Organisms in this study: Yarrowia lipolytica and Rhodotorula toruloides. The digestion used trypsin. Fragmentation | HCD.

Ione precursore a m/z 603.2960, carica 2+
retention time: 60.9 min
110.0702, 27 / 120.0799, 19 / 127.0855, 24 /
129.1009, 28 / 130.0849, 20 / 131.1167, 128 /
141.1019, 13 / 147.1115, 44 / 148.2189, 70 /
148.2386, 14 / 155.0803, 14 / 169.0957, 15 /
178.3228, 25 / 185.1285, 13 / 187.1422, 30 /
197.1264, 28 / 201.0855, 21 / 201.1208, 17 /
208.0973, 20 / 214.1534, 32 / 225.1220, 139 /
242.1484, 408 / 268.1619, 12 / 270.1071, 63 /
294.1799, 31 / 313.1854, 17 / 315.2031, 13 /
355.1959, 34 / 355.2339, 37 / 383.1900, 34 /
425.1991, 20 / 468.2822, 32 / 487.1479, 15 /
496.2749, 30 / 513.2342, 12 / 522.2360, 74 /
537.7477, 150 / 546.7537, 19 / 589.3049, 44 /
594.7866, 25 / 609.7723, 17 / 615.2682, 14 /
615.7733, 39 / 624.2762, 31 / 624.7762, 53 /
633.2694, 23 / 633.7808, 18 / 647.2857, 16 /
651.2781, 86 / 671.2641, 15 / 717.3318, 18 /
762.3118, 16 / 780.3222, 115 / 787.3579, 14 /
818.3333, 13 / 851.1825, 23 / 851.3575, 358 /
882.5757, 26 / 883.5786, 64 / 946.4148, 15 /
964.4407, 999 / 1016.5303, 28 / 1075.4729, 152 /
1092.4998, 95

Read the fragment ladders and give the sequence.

The precursor at m/z 603.2960 with charge 2+ has a neutral mass of 1204.577 Da.

y series, reading in from the C-terminus, initial value water plus a proton (19.018):
y1 147.1115: +128.0937 = K
y2 294.1799: +147.0684 = F
y3 522.2360: +228.0561 = C(+125.05)
y4 651.2781: +129.0421 = E
y5 780.3222: +129.0441 = E
y6 851.3575: +71.0353 = A
y7 964.4407: +113.0832 = L/I
y8 1092.4998: +128.0591 = Q
Going from the last y ion to the whole peptide (MH+): 113.08 = L/I

b series, read from the N-terminus, beginning at a proton (1.007):
b2 242.1484: +241.1411 = perhaps L/I + Q (order unknown)
b3 355.2339: +113.0855 = L/I

The peptide in the match is IQLAEEC(nem)FK, at 1204.580 Da by calculation. Telling L from I takes more than these masses.

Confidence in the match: 0.99
Peak labels: {"120.0799": "Imm-F", "129.1009": "y1-H2O", "130.0849": "y1-NH3", "147.1115": "y1", "185.1285": "int. LA", "201.0855": "int. AE", "214.1534": "a2", "225.1220": "b2-NH3", "242.1484": "b2", "294.1799": "y2", "313.1854": "int. QLA", "355.2339": "b3", "487.1479": "int. EEC(nem)", "522.2360": "y3", "537.7477": "y8-H2O^2+", "546.7537": "y8^2+", "594.7866": "precursor-NH3^2+", "633.2694": "y4-H2O", "651.2781": "y4", "762.3118": "y5-H2O", "780.3222": "y5", "851.3575": "y6", "964.4407": "y7", "1075.4729": "y8-NH3", "1092.4998": "y8"}